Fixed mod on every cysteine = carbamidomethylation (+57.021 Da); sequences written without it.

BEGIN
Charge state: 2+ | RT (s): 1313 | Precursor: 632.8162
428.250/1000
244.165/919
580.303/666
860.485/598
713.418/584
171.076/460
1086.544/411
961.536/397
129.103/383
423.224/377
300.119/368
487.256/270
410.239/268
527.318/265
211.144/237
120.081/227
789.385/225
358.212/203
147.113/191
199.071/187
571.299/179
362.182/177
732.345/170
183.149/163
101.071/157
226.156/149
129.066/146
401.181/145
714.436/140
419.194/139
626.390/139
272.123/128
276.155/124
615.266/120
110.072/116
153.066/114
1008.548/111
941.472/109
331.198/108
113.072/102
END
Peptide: (ac)-M(ox)NTFSVVPSPK
Confidence in the match: very strong
Intensity explained: 48%
Bonds covered: 9 of 10
Neutral mass: 1263.618 Da
Identified fragments: 428.250: y4, 244.165: y2, 860.485: y8, 713.418: y7, 961.536: y9, 129.103: y1-H2O, 410.239: y4-H2O, 527.318: y5, 120.081: F immonium, 147.113: y1, 226.156: y2-H2O, 626.390: y6, 331.198: y3

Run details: This sample is of Homo sapiens origin. Conditions of this sample: run type: fraction series; strain: Hep3B; material: cells; health: hepatocellular carcinoma; method: Q Exactive, data-dependent LC-MS/MS; fraction: fraction 5. The technique used to fragment the peptides was HCD.